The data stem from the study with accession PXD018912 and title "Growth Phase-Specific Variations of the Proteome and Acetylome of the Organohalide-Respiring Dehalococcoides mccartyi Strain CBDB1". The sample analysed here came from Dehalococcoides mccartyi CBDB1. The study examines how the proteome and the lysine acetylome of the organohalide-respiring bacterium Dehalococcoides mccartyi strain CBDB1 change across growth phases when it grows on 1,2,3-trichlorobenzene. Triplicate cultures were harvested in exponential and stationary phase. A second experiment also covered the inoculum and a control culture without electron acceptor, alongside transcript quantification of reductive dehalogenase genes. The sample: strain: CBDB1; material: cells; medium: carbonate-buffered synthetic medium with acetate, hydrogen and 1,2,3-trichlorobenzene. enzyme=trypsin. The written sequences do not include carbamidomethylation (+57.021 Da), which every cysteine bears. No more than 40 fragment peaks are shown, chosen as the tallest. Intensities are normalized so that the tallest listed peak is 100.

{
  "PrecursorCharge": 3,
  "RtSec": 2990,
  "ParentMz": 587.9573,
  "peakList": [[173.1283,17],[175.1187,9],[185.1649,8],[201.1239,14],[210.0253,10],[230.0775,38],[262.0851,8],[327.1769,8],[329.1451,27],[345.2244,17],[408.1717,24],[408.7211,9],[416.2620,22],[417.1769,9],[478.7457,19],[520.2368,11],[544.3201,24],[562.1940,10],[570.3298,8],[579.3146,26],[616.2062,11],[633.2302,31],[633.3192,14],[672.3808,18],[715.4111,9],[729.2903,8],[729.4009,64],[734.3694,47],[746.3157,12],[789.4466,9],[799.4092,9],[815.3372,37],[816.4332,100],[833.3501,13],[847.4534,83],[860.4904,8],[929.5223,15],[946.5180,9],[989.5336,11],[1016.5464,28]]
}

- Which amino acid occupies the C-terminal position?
  That is arginine (R).

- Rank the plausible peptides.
  NM(ox)GQDAISLSGQQAGIR [secure, 99%]

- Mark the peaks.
  816.4332: y8, 729.4009: y7, 815.3372: b8-H2O, 633.2302: b6, 1016.5464: y10, 544.3201: y5, 416.2620: y4, 672.3808: y6, 345.2244: y3, 173.1283: int. IS-CO, 929.5223: y9, 201.1239: int. IS, 833.3501: b8, 746.3157: b7, 616.2062: b6-NH3, 562.1940: b5, 799.4092: y8-NH3, 175.1187: y1, 408.7211: y8^2, 262.0851: b2, 729.2903: b7-NH3

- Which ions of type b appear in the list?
  b2, b5, b6, b7 and b8.

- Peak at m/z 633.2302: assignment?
  m/z 633.2302: b6, the first 6 residues (NMGQDA), charge 1+.

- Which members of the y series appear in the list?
  y1, y3, y4, y5, y6, y7, y8, y9 and y10.

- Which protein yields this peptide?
  Aspartokinase (metL, A0A916P092), residues 87 to 103.